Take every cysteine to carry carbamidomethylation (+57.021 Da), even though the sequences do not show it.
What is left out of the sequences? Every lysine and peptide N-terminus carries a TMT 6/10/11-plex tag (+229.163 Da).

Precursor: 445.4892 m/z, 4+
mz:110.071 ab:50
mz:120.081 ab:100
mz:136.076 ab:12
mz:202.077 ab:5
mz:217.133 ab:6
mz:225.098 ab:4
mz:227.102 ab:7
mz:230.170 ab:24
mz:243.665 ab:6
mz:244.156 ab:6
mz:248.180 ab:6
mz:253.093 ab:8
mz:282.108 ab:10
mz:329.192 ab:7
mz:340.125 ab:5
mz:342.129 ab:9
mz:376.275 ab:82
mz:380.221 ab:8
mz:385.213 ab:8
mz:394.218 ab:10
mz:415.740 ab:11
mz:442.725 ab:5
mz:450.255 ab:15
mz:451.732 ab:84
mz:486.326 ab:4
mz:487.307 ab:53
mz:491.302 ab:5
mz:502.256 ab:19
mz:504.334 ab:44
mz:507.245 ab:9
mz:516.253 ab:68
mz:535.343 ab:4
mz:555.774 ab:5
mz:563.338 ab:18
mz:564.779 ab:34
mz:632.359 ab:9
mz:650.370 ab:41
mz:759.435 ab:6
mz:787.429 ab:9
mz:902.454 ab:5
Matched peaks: 376.275 (y1); 504.334 (y2); 450.255 (b2); 563.338 (b3); 650.370 (b4); 787.429 (b5); 394.218 (b5^2); 902.454 (b6); 451.732 (b6^2); 516.253 (b7^2); 564.779 (b8^2); 486.326 (y2-18); 487.307 (y2-17); 244.156 (y2-17^2); 632.359 (b4-18); 385.213 (b5-18^2); 442.725 (b6-18^2); 507.245 (b7-18^2); 555.774 (b8-18^2); 535.343 (a3); 759.435 (a5); 225.098 (SH internal); 227.102 (EP internal); 253.093 (HD internal); 340.125 (SHD internal); 342.129 (DEP internal); 110.071 (immonium H); 120.081 (immonium F); 136.076 (immonium Y); 230.170 (cleaved tag)
Interpretation: GYISHDEPFQK (90%)
Chemical formula: C76[13C]8H125N17[15N]2O23; Residues the ladder does not order: G1-Y2

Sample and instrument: Sample species: Chryseobacterium sp. P567. Recorded for this sample: strain: WX1; material: cells; time: 24 h; medium: doxycycline degradation medium. Enzyme used for proteolysis: trypsin. Data were collected with HCD fragmentation on Orbitrap Exploris 480.